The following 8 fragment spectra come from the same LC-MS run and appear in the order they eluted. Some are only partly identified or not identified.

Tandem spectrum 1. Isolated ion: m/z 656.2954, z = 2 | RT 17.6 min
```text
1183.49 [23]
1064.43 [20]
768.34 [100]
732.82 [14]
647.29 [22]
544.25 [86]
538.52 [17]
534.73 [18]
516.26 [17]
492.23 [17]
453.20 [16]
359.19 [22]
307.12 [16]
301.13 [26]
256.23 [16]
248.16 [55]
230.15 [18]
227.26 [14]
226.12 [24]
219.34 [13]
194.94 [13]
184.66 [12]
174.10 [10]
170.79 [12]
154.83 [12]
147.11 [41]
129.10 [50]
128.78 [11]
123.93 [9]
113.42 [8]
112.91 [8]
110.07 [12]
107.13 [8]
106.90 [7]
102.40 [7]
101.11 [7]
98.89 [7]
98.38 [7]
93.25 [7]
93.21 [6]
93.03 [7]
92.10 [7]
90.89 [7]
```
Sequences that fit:
1. KDYHP[Oxidation]YDETK (75%)
2. other (25%)
Precursor neutral mass: 1310.576 Da
Fragment annotation: 147.11 = y1, 248.16 = y2, 492.23 = y4, 768.34 = y6, 453.20 = y7^2, 534.73 = y8^2, 1183.49 = y9, 544.25 = b4, 1064.43 = b8, 129.10 = y1-H2O, 230.15 = y2-H2O, 359.19 = y3-H2O, 226.12 = b2-H2O, 516.26 = a4, 647.29 = precursor-H2O^2, 301.13 = int. YH, 110.07 = H immonium

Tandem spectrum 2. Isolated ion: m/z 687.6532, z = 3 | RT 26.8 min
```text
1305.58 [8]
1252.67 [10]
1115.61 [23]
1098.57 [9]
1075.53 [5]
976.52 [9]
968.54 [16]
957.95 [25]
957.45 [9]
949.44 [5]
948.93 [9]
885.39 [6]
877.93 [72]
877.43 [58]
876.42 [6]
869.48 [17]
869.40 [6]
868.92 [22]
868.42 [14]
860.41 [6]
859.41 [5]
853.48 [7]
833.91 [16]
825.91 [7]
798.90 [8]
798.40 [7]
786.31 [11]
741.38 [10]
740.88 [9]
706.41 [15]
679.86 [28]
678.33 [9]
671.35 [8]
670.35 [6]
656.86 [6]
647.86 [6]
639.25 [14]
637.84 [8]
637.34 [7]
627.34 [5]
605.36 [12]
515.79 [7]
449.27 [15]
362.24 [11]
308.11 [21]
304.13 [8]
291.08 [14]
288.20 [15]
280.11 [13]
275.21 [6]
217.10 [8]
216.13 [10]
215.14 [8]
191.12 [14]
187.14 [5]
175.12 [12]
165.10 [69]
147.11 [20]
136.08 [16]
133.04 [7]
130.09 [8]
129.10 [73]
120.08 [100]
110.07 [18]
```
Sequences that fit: unassigned
Precursor neutral mass: 2059.938 Da

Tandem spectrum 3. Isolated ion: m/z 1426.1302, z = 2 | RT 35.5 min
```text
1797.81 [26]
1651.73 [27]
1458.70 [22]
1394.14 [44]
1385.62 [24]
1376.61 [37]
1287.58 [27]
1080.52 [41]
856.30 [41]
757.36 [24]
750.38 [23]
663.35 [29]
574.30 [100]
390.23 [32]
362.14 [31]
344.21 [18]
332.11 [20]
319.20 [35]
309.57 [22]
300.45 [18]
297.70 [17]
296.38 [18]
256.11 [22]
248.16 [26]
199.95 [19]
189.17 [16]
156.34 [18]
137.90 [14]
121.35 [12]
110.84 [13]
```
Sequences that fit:
1. DVM[Oxidation]TDDYVVKDHDYNQFSAW[Oxidation]AATK (40%)
2. other (60%)
Precursor neutral mass: 2850.246 Da
Fragment annotation: 248.16 = y2, 319.20 = y3, 390.23 = y4, 663.35 = y6, 750.38 = y7, 1797.81 = y15, 362.14 = b3, 856.30 = b7, 574.30 = y5-H2O, 1651.73 = y14-H2O, 1394.14 = precursor-CH4SO^2, 332.11 = int. TDD

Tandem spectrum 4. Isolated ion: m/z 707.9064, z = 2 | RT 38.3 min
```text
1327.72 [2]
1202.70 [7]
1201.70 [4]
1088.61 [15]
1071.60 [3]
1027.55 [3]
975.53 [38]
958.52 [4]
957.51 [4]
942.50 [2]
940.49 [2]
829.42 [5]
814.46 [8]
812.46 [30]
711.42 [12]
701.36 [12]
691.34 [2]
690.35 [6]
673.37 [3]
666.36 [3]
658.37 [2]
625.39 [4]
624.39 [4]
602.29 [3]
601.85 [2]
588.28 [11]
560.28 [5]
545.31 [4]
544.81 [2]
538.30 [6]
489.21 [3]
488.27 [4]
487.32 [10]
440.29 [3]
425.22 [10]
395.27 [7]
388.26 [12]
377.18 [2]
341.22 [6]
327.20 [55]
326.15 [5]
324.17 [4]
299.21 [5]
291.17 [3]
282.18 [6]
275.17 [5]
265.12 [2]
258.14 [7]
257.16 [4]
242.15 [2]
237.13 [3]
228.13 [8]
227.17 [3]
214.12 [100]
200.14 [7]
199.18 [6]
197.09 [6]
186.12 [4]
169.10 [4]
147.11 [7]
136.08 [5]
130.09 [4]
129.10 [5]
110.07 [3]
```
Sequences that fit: no confident match
Precursor neutral mass: 1413.798 Da

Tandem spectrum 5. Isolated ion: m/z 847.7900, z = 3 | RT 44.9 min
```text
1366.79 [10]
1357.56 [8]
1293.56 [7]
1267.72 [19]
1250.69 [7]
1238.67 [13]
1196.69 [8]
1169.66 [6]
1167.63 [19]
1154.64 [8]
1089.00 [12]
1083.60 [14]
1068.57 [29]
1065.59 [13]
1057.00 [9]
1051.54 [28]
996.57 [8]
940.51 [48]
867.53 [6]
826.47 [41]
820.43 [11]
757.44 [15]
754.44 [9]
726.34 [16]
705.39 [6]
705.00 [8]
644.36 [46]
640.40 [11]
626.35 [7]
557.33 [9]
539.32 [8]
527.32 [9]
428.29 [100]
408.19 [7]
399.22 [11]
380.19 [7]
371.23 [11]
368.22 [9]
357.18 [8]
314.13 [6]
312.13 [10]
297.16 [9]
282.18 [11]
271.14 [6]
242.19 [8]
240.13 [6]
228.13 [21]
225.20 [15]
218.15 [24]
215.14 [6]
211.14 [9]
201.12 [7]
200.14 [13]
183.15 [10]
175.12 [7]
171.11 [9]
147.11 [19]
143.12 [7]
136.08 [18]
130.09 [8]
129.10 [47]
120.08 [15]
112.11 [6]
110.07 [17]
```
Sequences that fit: unidentified
Precursor neutral mass: 2540.348 Da

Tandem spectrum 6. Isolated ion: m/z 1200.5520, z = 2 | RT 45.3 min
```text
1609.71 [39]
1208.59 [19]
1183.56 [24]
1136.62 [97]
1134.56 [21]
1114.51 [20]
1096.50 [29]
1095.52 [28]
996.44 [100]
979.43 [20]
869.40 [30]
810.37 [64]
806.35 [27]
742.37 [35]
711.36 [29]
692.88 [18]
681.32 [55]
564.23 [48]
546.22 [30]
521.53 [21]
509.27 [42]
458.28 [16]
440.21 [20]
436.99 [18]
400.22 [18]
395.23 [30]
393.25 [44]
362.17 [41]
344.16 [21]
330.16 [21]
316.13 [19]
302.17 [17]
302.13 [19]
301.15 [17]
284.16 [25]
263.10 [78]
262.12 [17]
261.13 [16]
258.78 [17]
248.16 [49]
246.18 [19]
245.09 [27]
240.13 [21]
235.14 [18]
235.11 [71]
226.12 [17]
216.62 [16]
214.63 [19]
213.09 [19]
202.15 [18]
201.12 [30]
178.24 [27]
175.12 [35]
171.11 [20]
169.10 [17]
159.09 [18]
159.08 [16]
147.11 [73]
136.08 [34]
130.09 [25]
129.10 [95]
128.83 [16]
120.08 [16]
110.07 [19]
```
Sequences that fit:
1. [Formyl]-AYVSDVKGDNDLVWEGDNFTK (85%)
2. other (15%)
Mass error: -1.0 ppm
Precursor neutral mass: 2399.089 Da
Fragment annotation: 147.11 = y1, 248.16 = y2, 395.23 = y3, 509.27 = y4, 681.32 = y6, 810.37 = y7, 996.44 = y8, 1095.52 = y9, 1208.59 = y10, 1609.71 = y14, 869.40 = y15^2, 263.10 = b2, 362.17 = b3, 564.23 = b5, 129.10 = y1-H2O, 130.09 = y1-NH3, 245.09 = b2-H2O, 344.16 = b3-H2O, 546.22 = b5-H2O, 235.11 = a2, 262.12 = int. NF, 301.15 = int. KGD, 302.13 = int. VSD, 316.13 = int. WE, 400.22 = int. DVKG, 120.08 = F immonium, 136.08 = Y immonium, 159.09 = W immonium

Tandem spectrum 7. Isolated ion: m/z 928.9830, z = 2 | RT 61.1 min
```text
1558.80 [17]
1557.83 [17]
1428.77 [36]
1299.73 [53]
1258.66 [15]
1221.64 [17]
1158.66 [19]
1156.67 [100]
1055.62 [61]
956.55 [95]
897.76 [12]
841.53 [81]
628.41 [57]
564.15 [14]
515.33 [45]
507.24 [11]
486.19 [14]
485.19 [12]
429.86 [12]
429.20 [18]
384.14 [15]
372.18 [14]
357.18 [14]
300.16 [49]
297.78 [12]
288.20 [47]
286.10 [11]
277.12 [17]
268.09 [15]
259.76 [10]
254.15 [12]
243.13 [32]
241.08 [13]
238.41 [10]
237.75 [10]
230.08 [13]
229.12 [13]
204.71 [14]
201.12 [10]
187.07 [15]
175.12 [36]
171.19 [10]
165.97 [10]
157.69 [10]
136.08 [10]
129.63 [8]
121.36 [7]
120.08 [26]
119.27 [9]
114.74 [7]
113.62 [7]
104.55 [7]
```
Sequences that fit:
1. ADLEEE[Methyl]TVDNVLNILR (90%)
Mass error: -0.7 ppm
Precursor neutral mass: 1855.951 Da
Fragment annotation: 175.12 = y1, 288.20 = y2, 515.33 = y4, 628.41 = y5, 841.53 = y7, 956.55 = y8, 1055.62 = y9, 1156.67 = y10, 1299.73 = y11, 1428.77 = y12, 187.07 = b2, 300.16 = b3, 429.20 = b4, 201.12 = int. TV, 229.12 = int. DL, 230.08 = int. DN, 243.13 = int. LE, 372.18 = int. LEE

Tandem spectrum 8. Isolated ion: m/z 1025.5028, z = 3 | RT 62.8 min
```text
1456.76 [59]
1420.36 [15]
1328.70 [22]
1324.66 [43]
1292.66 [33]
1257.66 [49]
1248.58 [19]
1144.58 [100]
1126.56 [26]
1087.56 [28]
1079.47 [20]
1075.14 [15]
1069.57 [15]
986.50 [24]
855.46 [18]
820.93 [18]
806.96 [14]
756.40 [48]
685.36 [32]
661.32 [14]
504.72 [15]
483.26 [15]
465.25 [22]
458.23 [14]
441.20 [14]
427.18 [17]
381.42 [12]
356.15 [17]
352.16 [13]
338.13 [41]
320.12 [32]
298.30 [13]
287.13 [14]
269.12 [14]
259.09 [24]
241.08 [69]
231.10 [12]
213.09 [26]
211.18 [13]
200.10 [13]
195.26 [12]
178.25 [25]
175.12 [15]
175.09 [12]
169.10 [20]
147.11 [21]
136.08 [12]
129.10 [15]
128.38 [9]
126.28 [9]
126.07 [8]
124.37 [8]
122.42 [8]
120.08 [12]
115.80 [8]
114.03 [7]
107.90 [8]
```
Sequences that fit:
1. [Acetyl]-ESPAPGGGTISAYM[Oxidation]GALGAALGTMVANLSSHK (20%)
2. [Acetyl]-ESPAP[Oxidation]GGGTISAYMGALGAALGTMVANLSSHK (15%)
3. other (65%)
Precursor neutral mass: 3073.487 Da
Fragment annotation (first sequence): 147.11 = y1, 458.23 = y4, 685.36 = y6, 756.40 = y7, 855.46 = y8, 986.50 = y9, 1087.56 = y10, 1144.58 = y11, 1257.66 = y12, 1328.70 = y13, 1456.76 = y15, 820.93 = y17^2, 1324.66 = y28^2, 259.09 = b2, 356.15 = b3, 427.18 = b4, 129.10 = y1-H2O, 1126.56 = y11-H2O, 1292.66 = y28-CH4SO^2, 241.08 = b2-H2O, 338.13 = b3-H2O, 231.10 = a2, 169.10 = int. PA, 200.10 = int. GAA, 269.12 = int. PGGG, 483.26 = int. PGGGTI, 136.08 = Y immonium

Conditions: The sample originates from Prevotella intermedia ATCC 25611 = DSM 20706. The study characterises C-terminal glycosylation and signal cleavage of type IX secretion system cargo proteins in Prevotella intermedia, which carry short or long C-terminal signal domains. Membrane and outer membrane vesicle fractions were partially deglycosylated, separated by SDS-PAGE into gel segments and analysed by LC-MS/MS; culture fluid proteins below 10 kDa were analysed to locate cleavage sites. Sample conditions: strain: ATCC 25611; medium: brain-heart infusion and tryptic soy broth with hemin, vitamin K and cysteine; time: 24 h growth. Proteins were subjected to digestion with trypsin. Data were collected on Orbitrap Fusion Lumos.